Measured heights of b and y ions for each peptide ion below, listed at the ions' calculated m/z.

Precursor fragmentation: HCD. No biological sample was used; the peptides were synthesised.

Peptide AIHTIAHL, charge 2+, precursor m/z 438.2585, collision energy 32
[132.102,32] y1+
[185.128,7] b2+
[269.161,62] y2+
[304.182,27] b6++
[322.187,40] b3+
[340.198,38] y3+
[346.198,100] y6++
[372.711,12] b7++
[423.235,96] b4+
[453.282,23] y4+
[536.319,18] b5+
[554.330,67] y5+
[607.356,37] b6+
[691.389,37] y6+
[744.415,9] b7+

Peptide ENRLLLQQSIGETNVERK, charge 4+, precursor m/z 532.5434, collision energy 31
[147.113,12] y1+
[303.214,24] y2+
[313.685,11] b5++
[370.227,8] b6++
[373.711,17] y6++
[400.194,13] b3+
[432.257,19] y3+
[434.256,9] b7++
[438.233,7] y7++
[466.743,81] y8++
[498.285,3] b8++
[513.278,34] b4+
[523.285,44] y9++
[531.325,17] y4+
[541.801,3] b9++
[566.801,85] y10++
[626.362,100] b5+
[630.831,44] y11++
[645.368,22] y5+
[694.860,15] y12++
[739.446,66] b6+
[746.416,35] y6+
[751.402,10] y13++
[867.505,26] b7+
[875.458,9] y7+
[932.480,66] y8+
[995.563,3] b8+
[1045.564,9] y9+
[1082.595,2] b9+
[1132.596,9] y10+
[1260.654,2] y11+

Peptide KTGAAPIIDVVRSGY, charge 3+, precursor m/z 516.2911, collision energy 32
[182.081,9] y1+
[239.103,2] y2+
[263.653,14] b6++
[326.135,2] y3+
[340.690,3] y6++
[358.208,3] b4+
[376.737,1] b8++
[398.203,2] y7++
[429.246,55] b5+
[434.250,2] b9++
[454.745,2] y8++
[482.236,17] y4+
[511.287,3] y9++
[526.298,18] b6+
[559.814,1] y10++
[581.304,65] y5+
[639.382,100] b7+
[680.373,38] y6+
[683.396,2] b14++
[752.466,6] b8+
[795.400,99] y7+
[867.493,19] b9+
[908.484,24] y8+
[966.562,1] b10+
[1021.568,1] y9+

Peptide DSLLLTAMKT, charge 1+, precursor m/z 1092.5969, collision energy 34
[203.066,8] b2+
[248.160,29] y2+
[316.150,100] b3+
[379.201,13] y3+
[429.234,90] b4+
[450.238,17] y4+
[542.318,20] b5+
[551.286,25] y5+
[643.366,15] b6+
[664.370,11] y6+
[714.403,9] b7+
[777.454,3] y7+
[845.444,2] b8+
[977.570,2] y9+

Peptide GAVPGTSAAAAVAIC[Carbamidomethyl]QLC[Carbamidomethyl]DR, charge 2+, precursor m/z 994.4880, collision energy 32
[175.119,25] y1+
[228.134,17] b3+
[450.177,13] y3+
[691.319,14] y5+
[712.362,6] b9+
[783.400,10] b10+
[851.350,43] y6+
[854.437,11] b11+
[880.925,66] y17++
[930.459,12] y18++
[964.434,39] y7+
[1035.471,100] y8+
[1134.539,79] y9+
[1205.577,79] y10+
[1276.614,72] y11+
[1347.651,65] y12+
[1418.688,24] y13+
[1505.720,28] y14+
[1606.768,10] y15+
[1663.789,16] y16+
[1760.842,30] y17+

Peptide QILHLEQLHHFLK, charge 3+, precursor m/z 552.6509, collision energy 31
[147.113,100] y1+
[242.150,24] b2+
[260.197,40] y2+
[341.195,31] y5++
[407.265,29] y3+
[526.288,21] y8++
[544.324,60] y4+
[582.830,40] y9++
[651.359,74] y10++
[681.383,45] y5+
[698.878,7] b11++
[707.901,69] y11++
[734.420,21] b6+
[755.420,10] b12++
[794.467,10] y6+
[862.478,7] b7+
[922.526,7] y7+
[1051.568,21] y8+
[1164.652,21] y9+

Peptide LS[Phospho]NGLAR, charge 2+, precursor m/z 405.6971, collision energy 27
[175.119,36] y1+
[246.156,100] y2+
[281.090,16] b2+
[359.240,16] y3+
[416.262,65] y4+
[530.305,76] y5+
[697.303,40] y6+

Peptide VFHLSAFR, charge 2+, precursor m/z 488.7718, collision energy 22
[175.119,2] y1+
[247.144,7] b2+
[322.187,1] y2+
[365.703,100] y6++
[384.203,24] b3+
[393.224,4] y3+
[439.238,25] y7++
[480.257,30] y4+
[497.287,10] b4+
[584.319,2] b5+
[593.341,29] y5+
[730.399,24] y6+
[802.425,1] b7+
[877.468,2] y7+

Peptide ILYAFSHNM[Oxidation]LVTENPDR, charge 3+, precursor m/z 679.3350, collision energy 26
[175.119,5] y1+
[227.175,25] b2+
[387.199,3] y3+
[390.239,2] b3+
[501.242,9] y4+
[547.260,12] b9++
[603.802,3] b10++
[630.284,3] y5+
[671.314,6] y11++
[714.830,9] y12++
[731.332,29] y6+
[788.365,17] y13++
[823.883,25] y14++
[830.400,9] y7+
[873.930,15] b15++
[905.415,100] y15++
[943.484,3] y8+
[961.957,11] y16++
[1093.514,2] b9+
[1204.563,2] y10+
[1206.598,2] b10+
[1428.654,2] y12+

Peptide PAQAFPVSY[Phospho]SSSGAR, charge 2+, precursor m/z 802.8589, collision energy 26
[169.097,2] b2+
[175.119,1] y1+
[297.156,25] b3+
[368.193,26] b4+
[390.210,1] y4+
[515.261,36] b5+
[545.732,5] y10++
[564.274,2] y6+
[612.314,2] b6+
[619.266,4] y11++
[711.382,3] b7+
[718.814,4] y13++
[754.332,1] y14++
[807.303,3] y7+
[894.335,8] y8+
[993.404,4] y9+
[1090.456,100] y10+
[1237.525,19] y11+
[1308.562,10] y12+

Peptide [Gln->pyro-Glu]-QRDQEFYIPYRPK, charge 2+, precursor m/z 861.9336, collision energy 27
[147.113,2] y1+
[244.166,9] y2+
[268.140,11] b2+
[383.167,30] b3+
[400.267,3] y3+
[475.704,2] b7++
[511.226,4] b4+
[640.269,19] b5+
[660.383,48] y5+
[670.854,2] y10++
[740.354,100] b11++
[773.467,10] y6+
[788.881,6] b12++
[936.530,8] y7+
[950.400,6] b7+
[1063.484,22] b8+
[1083.599,20] y8+
[1212.641,3] y9+
[1340.700,17] y10+
[1455.727,5] y11+

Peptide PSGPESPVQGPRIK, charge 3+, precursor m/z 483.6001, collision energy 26
[147.113,4] y1+
[185.092,17] b2+
[242.114,5] b3+
[257.179,1] y4++
[285.690,3] y5++
[349.719,8] y6++
[447.780,15] y8++
[468.209,9] b5+
[491.296,13] y9++
[513.351,15] y4+
[555.241,43] b6+
[555.817,3] y10++
[570.372,53] y5+
[595.302,1] b12++
[604.343,27] y11++
[632.854,75] y12++
[651.844,4] b13++
[652.294,4] b7+
[676.370,100] y13++
[698.431,65] y6+
[751.362,15] b8+
[797.499,6] y7+
[894.552,18] y8+
[981.584,7] y9+

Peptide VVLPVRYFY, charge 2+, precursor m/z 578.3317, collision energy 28
[182.081,5] y1+
[199.144,57] b2+
[312.228,9] b3+
[422.721,32] y6++
[479.263,25] y7++
[648.314,2] y4+
[747.382,5] y5+
[844.435,100] y6+
[957.519,41] y7+
[974.582,3] b8+
[1056.588,3] y8+

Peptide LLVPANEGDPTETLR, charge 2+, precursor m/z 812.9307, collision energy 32
[175.119,5] y1+
[227.175,82] b2+
[288.203,2] y2+
[326.244,6] b3+
[389.251,7] y3+
[518.293,2] y4+
[619.341,2] y5+
[650.312,91] y12++
[699.847,14] y13++
[716.394,100] y6+
[831.421,6] y7+
[888.442,32] y8+
[1017.485,13] y9+
[1131.528,25] y10+
[1202.565,17] y11+
[1299.618,76] y12+
[1398.686,4] y13+